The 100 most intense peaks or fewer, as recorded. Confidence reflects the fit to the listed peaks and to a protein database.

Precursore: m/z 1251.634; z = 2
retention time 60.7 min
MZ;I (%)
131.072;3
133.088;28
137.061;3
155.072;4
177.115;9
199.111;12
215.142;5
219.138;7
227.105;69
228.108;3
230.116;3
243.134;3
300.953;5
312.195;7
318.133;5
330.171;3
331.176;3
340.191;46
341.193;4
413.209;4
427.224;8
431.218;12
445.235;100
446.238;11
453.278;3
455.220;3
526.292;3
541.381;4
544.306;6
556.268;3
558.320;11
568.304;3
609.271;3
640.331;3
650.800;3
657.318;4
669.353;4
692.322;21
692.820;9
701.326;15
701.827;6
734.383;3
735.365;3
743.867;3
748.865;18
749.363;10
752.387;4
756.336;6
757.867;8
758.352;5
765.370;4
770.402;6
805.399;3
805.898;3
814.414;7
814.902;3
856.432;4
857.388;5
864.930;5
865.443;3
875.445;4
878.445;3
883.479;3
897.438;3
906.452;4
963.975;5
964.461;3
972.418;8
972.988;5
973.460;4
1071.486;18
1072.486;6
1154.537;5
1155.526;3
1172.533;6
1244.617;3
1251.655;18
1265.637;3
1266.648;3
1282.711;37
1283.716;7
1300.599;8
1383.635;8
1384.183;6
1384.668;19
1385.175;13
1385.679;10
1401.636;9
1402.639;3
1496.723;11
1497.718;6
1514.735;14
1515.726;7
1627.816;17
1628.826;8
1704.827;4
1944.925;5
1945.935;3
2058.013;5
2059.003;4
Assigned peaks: 199.111 [internal-PE-CO] | 215.142 [internal-TI] | 219.138 [y2] | 227.105 [internal-PE] | 228.108 [internal-PE iso1] | 230.116 [internal-TQ] | 243.134 [internal-EI] | 318.133 [internal-TTD] | 330.171 [y3-H2O] | 340.191 [internal-LPE] | 341.193 [internal-LPE iso1] | 427.224 [y4-H2O] | 431.218 [internal-ITTD] | 445.235 [y4] | 446.238 [y4 iso1] | 453.278 [internal-LPEI] | 455.220 [internal-DLPE] | 558.320 [y5] | 609.271 [b5] | 650.800 [b11(2+)] | 692.322 [b12-H2O(2+)] | 692.820 [b12-H2O(2+) iso1] | 701.326 [b12(2+)] | 701.827 [b12(2+) iso1] | 748.865 [b13-H2O(2+)] | 749.363 [b13-H2O(2+) iso1] | 756.336 [b6] | 757.867 [b13(2+)] | 805.399 [b14-H2O(2+)] | 805.898 [b14-NH3(2+)] | 814.414 [b14(2+)] | 856.432 [b15-NH3(2+)] | 857.388 [b7] | 864.930 [b15(2+)] | 875.445 [y8] | 906.452 [b16-H2O(2+)] | 963.975 [b17-H2O(2+)] | 964.461 [b17-NH3(2+)] | 972.418 [b8] | 972.988 [b17(2+)] | 1071.486 [b9] | 1072.486 [b9 iso1] | 1154.537 [b10-H2O] | 1155.526 [b10-NH3] | 1172.533 [b10] | 1300.599 [b11] | 1383.635 [b12-H2O] | 1401.636 [b12] | 1402.639 [b12 iso1] | 1496.723 [b13-H2O] | 1497.718 [b13-H2O iso1] | 1514.735 [b13] | 1515.726 [b13 iso1] | 1627.816 [b14] | 1628.826 [b14 iso1] | 1944.925 [b17] | 1945.935 [b17 iso1] | 2058.013 [b18] | 2059.003 [b18 iso1]
First choice: INEDHFTDVTQTIITTDLPEIS
Probability: 99%
Modified residues: none; Calculated mass: 2501.2173 Da; Explained intensity: 70%; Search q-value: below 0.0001

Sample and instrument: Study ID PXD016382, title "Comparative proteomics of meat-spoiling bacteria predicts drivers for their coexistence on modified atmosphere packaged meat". Recorded for this sample: material: bacterial cells; medium: meat simulation medium; time: exponential growth phase. For digestion, trypsin was used. Precursors were fragmented using HCD; instrument: Q Exactive HF-X.